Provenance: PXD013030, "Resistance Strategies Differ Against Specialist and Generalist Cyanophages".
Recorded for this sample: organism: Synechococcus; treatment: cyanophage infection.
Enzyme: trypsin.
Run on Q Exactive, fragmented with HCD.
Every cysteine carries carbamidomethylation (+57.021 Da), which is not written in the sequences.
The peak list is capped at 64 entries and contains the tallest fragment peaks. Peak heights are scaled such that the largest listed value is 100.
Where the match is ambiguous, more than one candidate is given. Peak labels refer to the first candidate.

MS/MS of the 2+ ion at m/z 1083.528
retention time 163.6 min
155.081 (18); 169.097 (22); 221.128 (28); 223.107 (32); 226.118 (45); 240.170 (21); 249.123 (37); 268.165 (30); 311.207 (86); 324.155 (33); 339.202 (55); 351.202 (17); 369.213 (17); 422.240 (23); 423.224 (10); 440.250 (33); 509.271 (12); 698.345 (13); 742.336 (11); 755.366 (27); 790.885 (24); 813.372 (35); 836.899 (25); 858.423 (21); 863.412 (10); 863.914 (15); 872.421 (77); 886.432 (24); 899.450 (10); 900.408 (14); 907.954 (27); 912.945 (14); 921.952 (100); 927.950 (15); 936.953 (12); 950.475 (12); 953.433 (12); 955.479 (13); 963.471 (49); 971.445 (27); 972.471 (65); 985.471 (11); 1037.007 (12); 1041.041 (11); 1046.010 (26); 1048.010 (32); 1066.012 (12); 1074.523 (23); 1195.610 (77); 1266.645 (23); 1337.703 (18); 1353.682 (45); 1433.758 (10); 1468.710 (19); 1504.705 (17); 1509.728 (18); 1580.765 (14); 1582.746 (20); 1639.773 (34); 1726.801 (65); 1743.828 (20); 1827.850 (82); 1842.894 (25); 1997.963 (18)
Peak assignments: 223.107 y2 +FG | 324.155 y3 +T | 423.224 y4 +V | 985.471 y9 | 1195.610 y11 +PL | 1266.645 y12 +A | 1353.682 y13 +S | 1468.710 y14 +D | 1582.746 y15 +N | 1639.773 y16 +G | 1726.801 y17 +S | 1827.850 y18 +T | 1997.963 y20 +GI | 1048.010 y21++ +P | 169.097 b2 +AP | 226.118 b3 +G | 339.202 b4 +I | 440.250 b5 +T | 698.345 b8 +SGN | 813.372 b9 +D | 900.408 b10 +S | 971.445 b11 +A | 1509.728 b16 | 755.366 b16++ | 1580.765 b17 +A | 790.885 b17++ | 1743.828 b18 +Y | 872.421 b18++ | 1842.894 b19 +V | 921.952 b19++ | 972.471 b20++ +T | 1046.010 b21++ +F | 422.240 b5-H2O | 509.271 b6-H2O | 953.433 b11-H2O | 863.412 b18-H2O++ | 912.945 b19-H2O++ | 963.471 b20-H2O++ | 1037.007 b21-H2O++ | 311.207 a4 | 1074.523 prec-H2O++ | 155.081 int(PG) | 221.128 int(TF-CO) | 249.123 int(TF) | 268.165 int(PGI) | 369.213 int(PGIT) | 863.914 b18-H2O++ M+1
Top candidate: APGITSGNDSAPLRGDAYVTFG
Estimated confidence: high, 99%
PTMs: none
Elemental formula: C94H144N26O33
Explained intensity: 85%
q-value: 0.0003
Precursor neutral mass: 2165.041 Da
Residues whose order the peaks leave open: P12-L13, R14-D16